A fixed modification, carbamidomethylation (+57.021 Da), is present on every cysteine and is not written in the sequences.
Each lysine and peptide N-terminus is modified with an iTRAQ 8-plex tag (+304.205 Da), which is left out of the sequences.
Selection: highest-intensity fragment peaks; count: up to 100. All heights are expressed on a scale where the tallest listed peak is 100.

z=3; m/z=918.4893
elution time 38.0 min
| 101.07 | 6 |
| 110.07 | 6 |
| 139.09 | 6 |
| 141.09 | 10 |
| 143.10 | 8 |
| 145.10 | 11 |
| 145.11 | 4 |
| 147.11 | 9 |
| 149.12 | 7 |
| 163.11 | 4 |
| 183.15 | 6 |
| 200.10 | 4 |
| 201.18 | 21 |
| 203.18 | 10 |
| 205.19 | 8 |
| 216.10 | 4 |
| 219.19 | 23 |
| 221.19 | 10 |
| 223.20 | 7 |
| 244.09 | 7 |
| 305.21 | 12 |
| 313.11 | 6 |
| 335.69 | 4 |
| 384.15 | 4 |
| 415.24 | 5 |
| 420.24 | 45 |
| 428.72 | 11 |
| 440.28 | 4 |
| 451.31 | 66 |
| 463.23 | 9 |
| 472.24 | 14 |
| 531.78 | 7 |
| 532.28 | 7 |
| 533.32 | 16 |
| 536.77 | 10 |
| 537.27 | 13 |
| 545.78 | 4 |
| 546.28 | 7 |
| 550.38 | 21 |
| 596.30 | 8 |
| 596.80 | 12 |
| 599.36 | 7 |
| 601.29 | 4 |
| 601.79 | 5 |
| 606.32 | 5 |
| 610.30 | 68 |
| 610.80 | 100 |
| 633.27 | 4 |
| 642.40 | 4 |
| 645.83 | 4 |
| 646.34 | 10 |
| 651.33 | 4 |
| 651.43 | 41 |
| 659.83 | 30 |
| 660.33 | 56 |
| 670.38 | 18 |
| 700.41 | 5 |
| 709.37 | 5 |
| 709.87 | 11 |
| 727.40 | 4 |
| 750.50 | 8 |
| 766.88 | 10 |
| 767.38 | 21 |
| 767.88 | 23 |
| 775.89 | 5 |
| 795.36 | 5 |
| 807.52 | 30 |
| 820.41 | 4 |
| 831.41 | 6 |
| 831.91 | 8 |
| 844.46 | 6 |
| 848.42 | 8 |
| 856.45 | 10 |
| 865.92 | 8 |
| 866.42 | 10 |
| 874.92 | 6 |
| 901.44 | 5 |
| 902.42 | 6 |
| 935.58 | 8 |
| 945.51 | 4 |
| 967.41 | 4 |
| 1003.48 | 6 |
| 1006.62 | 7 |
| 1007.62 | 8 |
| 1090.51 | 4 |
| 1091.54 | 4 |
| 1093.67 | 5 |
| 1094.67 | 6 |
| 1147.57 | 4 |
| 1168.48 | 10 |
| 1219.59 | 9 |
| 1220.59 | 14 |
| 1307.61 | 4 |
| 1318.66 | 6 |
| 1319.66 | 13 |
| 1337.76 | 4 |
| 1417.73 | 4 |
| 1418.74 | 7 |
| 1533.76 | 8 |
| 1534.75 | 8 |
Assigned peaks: b8^2+ isotope = 610.80; b8^2+ = 610.30; y1 = 451.31; b1 = 420.24; y3 = 651.43; b9^2+ = 659.83; y5 = 807.52; y2 = 550.38; b3 = 670.38; b2 = 533.32; b6^2+ = 472.24; b8 isotope = 1220.59; b5^2+ = 428.72; b11^2+ = 766.88; b5 = 856.45; b13-NH3^2+ isotope = 866.42; b7-H2O^2+ = 536.77; b6-H2O^2+ = 463.23; b8 = 1219.59; y7 isotope = 1007.62; y6 = 935.58; y4 = 750.50; b13-NH3^2+ = 865.92; internal DQ = 244.09; y7 = 1006.62; imm. Q = 101.07; imm. H = 110.07; b9 = 1318.66; b10^2+ = 709.37; b8-H2O^2+ isotope = 601.79; b14-NH3^2+ = 901.44; b7^2+ = 545.78; b4 = 727.40; a3 = 642.40; b8-H2O^2+ = 601.29; b10 = 1417.73; b3^2+ = 335.69; internal QS = 216.10; internal AQ = 200.10
Likeliest peptide: DIHGESFEVVDQSAQGVTVK [firm]
Modified residues: only the fixed ones | Theoretical neutral mass: 2752.4493 Da | Intensity explained: 55% | Protein match: Glucosidase II subunit alpha (C7M84_001073, A0A3R7PRD0) | Organism: Penaeus vannamei | Measured neutral mass: 2752.446 Da

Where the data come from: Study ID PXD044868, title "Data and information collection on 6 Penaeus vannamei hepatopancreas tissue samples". Derived from Penaeus vannamei. Recorded for this sample: material: hepatopancreas; treatment: white spot syndrome virus infection; time: 12 h post infection. Peptides were generated by digestion with trypsin. Data acquired on Q Exactive HF.